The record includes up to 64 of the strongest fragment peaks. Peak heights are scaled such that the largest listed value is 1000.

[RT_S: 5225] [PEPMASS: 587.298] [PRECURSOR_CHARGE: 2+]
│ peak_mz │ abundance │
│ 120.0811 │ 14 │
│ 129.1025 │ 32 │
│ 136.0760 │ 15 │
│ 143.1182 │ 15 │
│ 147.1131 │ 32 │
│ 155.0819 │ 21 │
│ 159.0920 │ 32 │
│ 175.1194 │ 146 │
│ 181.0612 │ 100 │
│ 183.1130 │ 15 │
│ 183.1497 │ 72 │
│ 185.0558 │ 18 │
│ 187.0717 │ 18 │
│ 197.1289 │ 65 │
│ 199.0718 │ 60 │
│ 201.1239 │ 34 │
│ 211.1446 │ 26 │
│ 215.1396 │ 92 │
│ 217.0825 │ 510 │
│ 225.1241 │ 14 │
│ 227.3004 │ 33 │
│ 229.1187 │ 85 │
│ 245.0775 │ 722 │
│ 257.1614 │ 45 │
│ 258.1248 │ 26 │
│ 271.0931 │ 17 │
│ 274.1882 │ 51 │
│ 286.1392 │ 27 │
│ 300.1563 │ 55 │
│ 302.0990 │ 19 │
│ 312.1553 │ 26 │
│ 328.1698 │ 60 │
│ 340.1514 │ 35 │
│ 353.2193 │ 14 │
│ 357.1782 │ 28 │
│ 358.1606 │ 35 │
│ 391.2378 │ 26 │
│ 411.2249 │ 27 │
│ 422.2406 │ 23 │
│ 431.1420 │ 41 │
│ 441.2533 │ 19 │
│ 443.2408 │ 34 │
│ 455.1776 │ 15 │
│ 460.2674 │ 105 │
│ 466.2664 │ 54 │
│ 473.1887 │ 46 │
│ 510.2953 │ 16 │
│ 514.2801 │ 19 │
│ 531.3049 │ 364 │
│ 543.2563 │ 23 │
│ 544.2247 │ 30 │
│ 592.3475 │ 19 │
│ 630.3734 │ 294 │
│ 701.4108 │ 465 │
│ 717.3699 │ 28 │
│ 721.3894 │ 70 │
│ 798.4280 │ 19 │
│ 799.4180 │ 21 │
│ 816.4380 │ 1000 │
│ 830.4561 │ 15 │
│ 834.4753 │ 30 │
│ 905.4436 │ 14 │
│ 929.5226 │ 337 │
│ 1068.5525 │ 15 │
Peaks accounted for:
816.4380,y7
245.0775,b2
217.0825,a2
701.4108,y6
531.3049,y4
929.5226,y8
630.3734,y5
175.1194,y1
460.2674,y3
229.1187,internal-ID
300.1563,internal-IDA
274.1882,y2
473.1887,b4
257.1614,y2-NH3
358.1606,b3
340.1514,b3-H2O
443.2408,y3-NH3
201.1239,internal-ID-CO
159.0920,imm. W
544.2247,b5
357.1782,internal-DAVA
286.1392,internal-DAV
258.1248,internal-AW
799.4180,y7-NH3
798.4280,y7-H2O
514.2801,y4-NH3
187.0717,internal-DA
455.1776,b4-H2O
Matches: {"DEIDAVAWVR": "99%"}
Elemental formula: C52H80N14O17; Calculated monoisotopic mass: 1172.5826 Da; Measured neutral mass: 1172.581 Da

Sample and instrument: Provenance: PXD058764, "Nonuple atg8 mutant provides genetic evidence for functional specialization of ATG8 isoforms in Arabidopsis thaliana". Sample source (organism): Arabidopsis thaliana. Sample details: strain: Col-0; material: seedlings, 7-day-old; extract: streptavidin pull-down of biotinylated proteins, on-bead trypsin digest. Digested with trypsin. Peptides were fragmented with HCD and the spectra were recorded on Orbitrap Exploris 480.